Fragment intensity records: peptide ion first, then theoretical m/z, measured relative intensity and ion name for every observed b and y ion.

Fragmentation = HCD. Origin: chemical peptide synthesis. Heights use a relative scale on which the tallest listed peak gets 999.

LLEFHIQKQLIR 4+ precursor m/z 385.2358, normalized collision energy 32
175.119 ... 729 [y1]
227.175 ... 130 [b2]
265.176 ... 20 [y4++]
288.203 ... 440 [y2]
329.224 ... 70 [y5++]
345.886 ... 100 [y8+++]
393.253 ... 40 [y6++]
394.908 ... 20 [y9+++]
401.287 ... 999 [y3]
449.795 ... 100 [y7++]
475.617 ... 40 [y11+++]
518.325 ... 819 [y8++]
529.346 ... 869 [y4]
591.859 ... 440 [y9++]
640.345 ... 50 [b5]
656.380 ... 310 [y10++]
657.441 ... 529 [y5]
785.499 ... 879 [y6]
898.583 ... 829 [y7]
1035.642 ... 70 [y8]

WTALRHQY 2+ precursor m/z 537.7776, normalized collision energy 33
182.081 ... 270 [y1]
288.134 ... 90 [b2]
310.140 ... 140 [y2]
383.211 ... 90 [b6++]
394.214 ... 60 [y6++]
444.738 ... 270 [y7++]
447.241 ... 110 [b7++]
603.300 ... 100 [y4]
628.357 ... 150 [b5]
716.384 ... 200 [y5]
765.415 ... 170 [b6]
787.421 ... 999 [y6]
888.469 ... 919 [y7]

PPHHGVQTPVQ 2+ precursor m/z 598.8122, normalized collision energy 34
147.076 ... 999 [y1]
246.145 ... 100 [y2]
343.198 ... 509 [y3]
377.193 ... 150 [b7++]
427.717 ... 150 [b8++]
444.245 ... 80 [y4]
469.231 ... 100 [b4]
476.243 ... 180 [b9++]
525.778 ... 70 [b10++]
625.320 ... 160 [b6]
753.379 ... 200 [b7]
854.427 ... 340 [b8]
1050.548 ... 190 [b10]

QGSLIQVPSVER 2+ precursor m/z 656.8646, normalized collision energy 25
175.119 ... 50 [y1]
186.087 ... 70 [b2]
273.119 ... 90 [b3]
304.162 ... 40 [y2]
386.203 ... 150 [b4]
464.267 ... 20 [y8++]
490.262 ... 30 [y4]
499.287 ... 150 [b5]
587.315 ... 999 [y5]
627.346 ... 50 [b6]
686.383 ... 370 [y6]
726.414 ... 110 [b7]
814.442 ... 809 [y7]
927.526 ... 300 [y8]
1040.610 ... 100 [y9]
1127.642 ... 70 [y10]
1184.663 ... 30 [y11]

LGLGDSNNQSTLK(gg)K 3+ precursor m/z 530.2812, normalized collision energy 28
147.113 ... 230 [y1]
171.113 ... 300 [b2]
284.197 ... 120 [b3]
341.218 ... 40 [b4]
389.251 ... 280 [y2]
456.245 ... 200 [b5]
466.762 ... 40 [y7++]
502.335 ... 260 [y3]
567.299 ... 100 [y9++]
603.382 ... 440 [y4]
624.813 ... 80 [y10++]
653.323 ... 420 [y11++]
657.320 ... 90 [b7]
690.414 ... 999 [y5]
709.865 ... 350 [y12++]
721.865 ... 50 [b13++]
738.376 ... 789 [y13++]
771.363 ... 70 [b8]
818.473 ... 180 [y6]
899.422 ... 50 [b9]
932.516 ... 100 [y7]

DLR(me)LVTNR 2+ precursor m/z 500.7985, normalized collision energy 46
175.119 ... 999 [y1]
229.118 ... 240 [b2]
289.162 ... 90 [y2]
390.210 ... 340 [y3]
399.235 ... 300 [b3]
443.285 ... 130 [y7++]
489.278 ... 529 [y4]
512.319 ... 230 [b4]
602.362 ... 629 [y5]
611.388 ... 90 [b5]
712.435 ... 90 [b6]

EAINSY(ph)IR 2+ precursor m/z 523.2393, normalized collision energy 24
175.119 ... 50 [y1]
201.087 ... 260 [b2]
288.203 ... 90 [y2]
314.171 ... 60 [b3]
366.657 ... 140 [y5++]
423.199 ... 310 [y6++]
428.214 ... 20 [b4]
458.718 ... 30 [y7++]
531.233 ... 180 [y3]
618.265 ... 500 [y4]
732.308 ... 999 [y5]
845.392 ... 220 [y6]
916.429 ... 20 [y7]

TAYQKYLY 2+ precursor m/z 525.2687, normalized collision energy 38
173.092 ... 669 [b2]
182.081 ... 999 [y1]
295.165 ... 150 [y2]
336.155 ... 110 [b3]
458.229 ... 30 [y3]
464.214 ... 110 [b4]
586.324 ... 340 [y4]
592.309 ... 50 [b5]
714.382 ... 80 [y5]
755.372 ... 260 [b6]
868.456 ... 30 [b7]
877.445 ... 20 [y6]

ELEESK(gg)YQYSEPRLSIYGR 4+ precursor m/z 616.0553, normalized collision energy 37
175.119 ... 80 [y1]
232.140 ... 30 [y2]
243.134 ... 70 [b2]
372.177 ... 20 [b3]
395.204 ... 60 [y3]
481.283 ... 999 [y8++]
508.288 ... 20 [y4]
545.804 ... 60 [y9++]
588.251 ... 20 [b5]
589.320 ... 500 [y10++]
595.320 ... 90 [y5]
670.852 ... 899 [y11++]
708.404 ... 100 [y6]
734.881 ... 500 [y12++]
816.412 ... 519 [y13++]
937.481 ... 30 [y14++]
961.558 ... 10 [y8]
980.997 ... 40 [y15++]

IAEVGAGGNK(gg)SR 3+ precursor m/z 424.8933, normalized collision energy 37
175.119 ... 350 [y1]
185.128 ... 330 [b2]
262.151 ... 310 [y2]
309.670 ... 120 [y4++]
314.171 ... 80 [b3]
402.210 ... 90 [y7++]
504.289 ... 190 [y3]
618.332 ... 260 [y4]
675.353 ... 240 [y5]
732.375 ... 779 [y6]
803.412 ... 400 [y7]
860.433 ... 999 [y8]
959.502 ... 230 [y9]

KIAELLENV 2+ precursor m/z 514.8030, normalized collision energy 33
118.086 ... 330 [y1]
232.129 ... 519 [y2]
242.186 ... 80 [b2]
313.223 ... 120 [b3]
334.721 ... 30 [b6++]
361.172 ... 40 [y3]
442.266 ... 210 [b4]
474.256 ... 10 [y4]
555.350 ... 999 [b5]
668.434 ... 809 [b6]
797.477 ... 470 [b7]
911.520 ... 200 [b8]